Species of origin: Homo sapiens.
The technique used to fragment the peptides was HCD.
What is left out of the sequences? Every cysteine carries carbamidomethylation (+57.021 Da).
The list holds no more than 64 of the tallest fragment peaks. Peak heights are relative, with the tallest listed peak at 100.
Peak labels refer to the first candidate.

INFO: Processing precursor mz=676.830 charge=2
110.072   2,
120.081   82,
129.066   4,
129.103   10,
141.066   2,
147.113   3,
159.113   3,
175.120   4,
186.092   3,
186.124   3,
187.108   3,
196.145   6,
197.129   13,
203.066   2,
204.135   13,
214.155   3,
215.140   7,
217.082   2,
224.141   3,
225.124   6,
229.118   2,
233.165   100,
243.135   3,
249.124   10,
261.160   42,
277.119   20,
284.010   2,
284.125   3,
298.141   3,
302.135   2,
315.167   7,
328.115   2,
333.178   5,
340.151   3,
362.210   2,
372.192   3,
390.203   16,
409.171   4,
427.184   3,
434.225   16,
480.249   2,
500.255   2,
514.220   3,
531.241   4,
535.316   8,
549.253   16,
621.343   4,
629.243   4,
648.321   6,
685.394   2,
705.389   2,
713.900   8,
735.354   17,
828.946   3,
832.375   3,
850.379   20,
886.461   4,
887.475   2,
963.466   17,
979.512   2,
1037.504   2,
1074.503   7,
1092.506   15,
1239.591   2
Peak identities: F immonium 120.08, y1-H2O 129.10, y1 147.11, y2-H2O 186.12, y2-NH3 187.11, internal DS 203.07, y2 204.14, internal EI-CO 215.14, internal DT 217.08, internal EI-H2O 225.12, internal ID 229.12, a2 233.17, internal EI 243.14, internal FE-CO 249.12, b2 261.16, internal FE 277.12, internal DSV-H2O 284.13, internal DSV 302.14, y3-H2O 315.17, y3 333.18, a3 362.21, b3-H2O 372.19, b3 390.20, y4 434.23, y5-H2O 531.24, y5 549.25, y6 648.32, y7 735.35, y8-H2O 832.38, y8 850.38, y9 963.47, y10-H2O 1074.50, y10 1092.51
Proposed peptide: LFEIDSVDTEGK
Confidence: 90%
Also possible: n/a
Molecular formula: C59H93N13O23
Intensity explained: 81%
Bond coverage: 10 of 11
From protein: BAG family molecular chaperone regulator 5 (BAG5, Q9UL15)
Protein's organism: Homo sapiens
Measured neutral mass: 1351.645 Da